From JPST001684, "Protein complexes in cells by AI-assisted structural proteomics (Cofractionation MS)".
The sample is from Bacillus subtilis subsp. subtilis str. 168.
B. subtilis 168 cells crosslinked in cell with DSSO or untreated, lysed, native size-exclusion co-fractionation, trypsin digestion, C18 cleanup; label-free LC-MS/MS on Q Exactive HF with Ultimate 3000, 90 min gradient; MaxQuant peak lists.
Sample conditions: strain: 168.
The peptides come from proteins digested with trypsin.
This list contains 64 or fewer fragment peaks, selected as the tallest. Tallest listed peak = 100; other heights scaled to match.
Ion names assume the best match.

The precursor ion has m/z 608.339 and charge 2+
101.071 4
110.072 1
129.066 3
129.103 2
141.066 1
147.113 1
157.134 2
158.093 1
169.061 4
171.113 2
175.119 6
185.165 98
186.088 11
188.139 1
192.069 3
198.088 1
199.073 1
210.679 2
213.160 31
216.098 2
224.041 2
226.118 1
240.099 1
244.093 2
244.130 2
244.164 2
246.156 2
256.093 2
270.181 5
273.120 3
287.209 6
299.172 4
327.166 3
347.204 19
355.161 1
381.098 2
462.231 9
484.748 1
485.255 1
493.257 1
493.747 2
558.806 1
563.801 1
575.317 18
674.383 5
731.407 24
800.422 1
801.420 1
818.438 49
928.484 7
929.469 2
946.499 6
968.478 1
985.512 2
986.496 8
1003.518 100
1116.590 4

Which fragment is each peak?
y1 175.119; y2 246.156; y3 347.204; y4 462.231; y5 575.317; y6 674.383; y7 731.407; y8 818.438; y9 946.499; y10 1003.518; y11^2+ 558.806; b2 213.160; b3 270.181; y1-NH3 158.093; y8-H2O 800.422; y9-H2O 928.484; y9-NH3 929.469; y10-H2O 985.512; y10-NH3 986.496; y10-H2O^2+ 493.257; y10-NH3^2+ 493.747; a2 185.165; internal IG 171.113; internal GQ 186.088; internal QS-H2O 198.088; internal QS 216.098; internal SGV-H2O 226.118; internal SGV 244.130; internal GQS 273.120; internal IGQ 299.172; imm. Q 101.071; y8-H2O isotope 801.420

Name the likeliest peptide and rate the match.
VIGQSGVLDTAR, probability 99%

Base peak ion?
The peak at m/z 1003.518 comes from y10, that is, the last 10 residues (GQSGVLDTAR), charge 1+.